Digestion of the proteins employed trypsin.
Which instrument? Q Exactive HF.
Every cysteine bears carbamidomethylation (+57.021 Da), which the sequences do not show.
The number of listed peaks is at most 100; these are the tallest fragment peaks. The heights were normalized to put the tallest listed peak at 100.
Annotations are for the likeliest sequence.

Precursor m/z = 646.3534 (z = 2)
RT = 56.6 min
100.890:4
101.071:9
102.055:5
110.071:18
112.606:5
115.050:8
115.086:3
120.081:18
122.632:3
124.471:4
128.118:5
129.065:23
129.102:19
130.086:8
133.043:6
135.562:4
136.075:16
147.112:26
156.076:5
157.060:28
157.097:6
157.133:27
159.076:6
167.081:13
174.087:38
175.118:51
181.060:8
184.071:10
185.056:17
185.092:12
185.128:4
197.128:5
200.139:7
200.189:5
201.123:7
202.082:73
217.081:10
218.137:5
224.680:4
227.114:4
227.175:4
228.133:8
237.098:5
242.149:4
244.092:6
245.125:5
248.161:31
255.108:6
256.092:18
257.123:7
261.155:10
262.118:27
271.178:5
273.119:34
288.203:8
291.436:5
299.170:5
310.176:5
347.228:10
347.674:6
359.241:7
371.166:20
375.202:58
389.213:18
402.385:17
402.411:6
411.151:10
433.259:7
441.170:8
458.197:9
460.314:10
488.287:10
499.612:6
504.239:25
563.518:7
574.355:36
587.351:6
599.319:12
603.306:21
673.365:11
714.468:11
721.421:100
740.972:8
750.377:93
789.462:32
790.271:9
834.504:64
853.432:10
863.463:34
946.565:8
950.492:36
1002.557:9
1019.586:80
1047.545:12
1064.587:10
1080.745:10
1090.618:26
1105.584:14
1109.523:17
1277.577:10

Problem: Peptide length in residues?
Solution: A total of 12 residues.

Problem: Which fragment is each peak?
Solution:
ion	m/z
y1 +K	147.11
y2 +T	248.16
y3 +V	347.23
y4 +L	460.31
y5 +N	574.36
y6 +F	721.42
y7 +I	834.50
y9 +GQ	1019.59
y10 +A	1090.62
b2 +NS	202.08
b3 +A	273.12
b5 +GQ	458.20
y1-H2O	129.10
y1-NH3	130.09
y9-NH3	1002.56
b2-H2O	184.07
b2-NH3	185.06
b3-H2O	255.11
b3-NH3	256.09
b5-NH3	441.17
a2	174.09
a3	245.13
int AGQ	257.12
int GQI	299.17
int IFN	375.20
int IFNL	488.29
Q immonium	101.07
F immonium	120.08

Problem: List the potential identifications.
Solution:
1) NSAGQIFNLVTK (0.99)

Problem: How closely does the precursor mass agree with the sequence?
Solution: The expected m/z is 646.3539, making the error -0.7 ppm.

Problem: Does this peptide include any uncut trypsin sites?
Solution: No missed sites.

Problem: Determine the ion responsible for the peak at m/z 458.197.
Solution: The peak at m/z 458.197 is b5: the first 5 residues (NSAGQ), charge 1+.